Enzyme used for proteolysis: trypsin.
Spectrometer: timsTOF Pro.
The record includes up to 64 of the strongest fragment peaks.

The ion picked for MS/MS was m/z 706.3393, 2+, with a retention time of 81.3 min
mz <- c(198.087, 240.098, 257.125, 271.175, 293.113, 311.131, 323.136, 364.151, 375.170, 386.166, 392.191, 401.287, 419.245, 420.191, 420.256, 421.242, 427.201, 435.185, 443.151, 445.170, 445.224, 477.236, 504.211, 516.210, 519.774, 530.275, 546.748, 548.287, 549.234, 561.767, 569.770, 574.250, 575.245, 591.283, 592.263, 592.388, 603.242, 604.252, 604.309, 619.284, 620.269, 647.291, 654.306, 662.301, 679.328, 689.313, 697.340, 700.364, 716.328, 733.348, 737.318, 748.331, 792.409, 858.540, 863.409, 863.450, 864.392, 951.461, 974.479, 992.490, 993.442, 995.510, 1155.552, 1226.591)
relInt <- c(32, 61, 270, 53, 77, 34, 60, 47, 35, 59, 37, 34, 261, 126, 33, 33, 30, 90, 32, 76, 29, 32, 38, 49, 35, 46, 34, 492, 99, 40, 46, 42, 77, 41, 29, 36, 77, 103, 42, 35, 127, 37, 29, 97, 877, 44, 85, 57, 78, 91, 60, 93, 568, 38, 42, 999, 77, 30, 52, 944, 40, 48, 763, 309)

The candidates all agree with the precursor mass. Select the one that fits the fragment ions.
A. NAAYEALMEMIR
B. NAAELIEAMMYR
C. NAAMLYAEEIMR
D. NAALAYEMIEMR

Answer: A
Count the b and y ions that match: 15 for A, 4 for B, 7 for C and 8 for D.

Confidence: 0.99
Peak assignments: 863.450 is y7 | 992.490 is y8 | 679.328 is y5 | 1155.552 is y9 | 792.409 is y6 | 548.287 is y4 | 1226.591 is y10 | 257.125 is b3 | 419.245 is y3 | 620.269 is b6 | 420.191 is b4 | 549.234 is b5 | 662.301 is y5-NH3 | 733.348 is b7 | 435.185 is int(AAYE) | 697.340 is prec-H2O^2+ | 716.328 is b7-NH3 | 864.392 is b8 | 603.242 is b6-NH3 | 293.113 is int(YE) | 240.098 is b3-NH3 | 271.175 is y2-NH3 | 974.479 is y8-H2O | 364.151 is int(AYE) | 530.275 is y4-H2O | 569.770 is y9-NH3^2+ | 993.442 is b9 | 392.191 is a4 | 477.236 is int(YEAL)